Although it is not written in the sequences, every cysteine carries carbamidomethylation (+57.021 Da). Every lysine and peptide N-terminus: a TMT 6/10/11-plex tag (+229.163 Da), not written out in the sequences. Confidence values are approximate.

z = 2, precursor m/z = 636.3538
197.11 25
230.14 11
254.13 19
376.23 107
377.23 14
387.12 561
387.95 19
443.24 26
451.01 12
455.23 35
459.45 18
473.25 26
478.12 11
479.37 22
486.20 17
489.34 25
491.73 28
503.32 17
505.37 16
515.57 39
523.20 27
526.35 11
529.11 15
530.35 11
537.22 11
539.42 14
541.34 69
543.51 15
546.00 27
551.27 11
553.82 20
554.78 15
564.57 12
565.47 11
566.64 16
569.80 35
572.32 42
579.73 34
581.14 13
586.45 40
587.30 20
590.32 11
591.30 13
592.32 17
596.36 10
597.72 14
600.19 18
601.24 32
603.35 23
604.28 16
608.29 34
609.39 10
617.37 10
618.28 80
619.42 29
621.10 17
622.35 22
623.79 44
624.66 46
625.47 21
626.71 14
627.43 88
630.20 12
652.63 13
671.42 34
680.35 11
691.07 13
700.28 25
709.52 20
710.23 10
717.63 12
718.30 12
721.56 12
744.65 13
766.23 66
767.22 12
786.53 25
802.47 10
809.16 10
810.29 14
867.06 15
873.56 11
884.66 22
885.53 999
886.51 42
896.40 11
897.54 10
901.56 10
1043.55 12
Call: TGAIVDVPVGD (prob. 0.99)
Modifications: only the fixed ones
Molecular formula: C53[13C]4H95N12[15N]O19
Precursor mass error: -3.2 ppm
Intensity explained: 53%
Residues the ladder does not order: T1-I4, P8-D11
Peak identities:
m/z 885.53: b7+
m/z 387.12: y4+
m/z 627.43: precursor-H2O++
m/z 572.32: b4+
m/z 886.51: b7+ iso1
m/z 671.42: b5+
m/z 601.24: y6+
m/z 786.53: b6+
m/z 700.28: y7+
m/z 387.95: y4+ iso1

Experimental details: The specimen is from Rattus norvegicus. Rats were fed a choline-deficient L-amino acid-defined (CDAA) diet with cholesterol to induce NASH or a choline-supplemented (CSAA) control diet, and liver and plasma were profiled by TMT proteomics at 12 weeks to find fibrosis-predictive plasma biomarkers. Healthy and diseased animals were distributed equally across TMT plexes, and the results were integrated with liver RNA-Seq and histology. Experimental condition: strain: Han Wistar (RjHan:WI); time: 12 weeks on diet; diet: CDAA and CSAA animals mixed in one TMT plex. Proteins were proteolysed with trypsin. MS instrument: Orbitrap Fusion Lumos | fragmentation: CID. The fragment scans are low resolution (about ±0.5 m/z).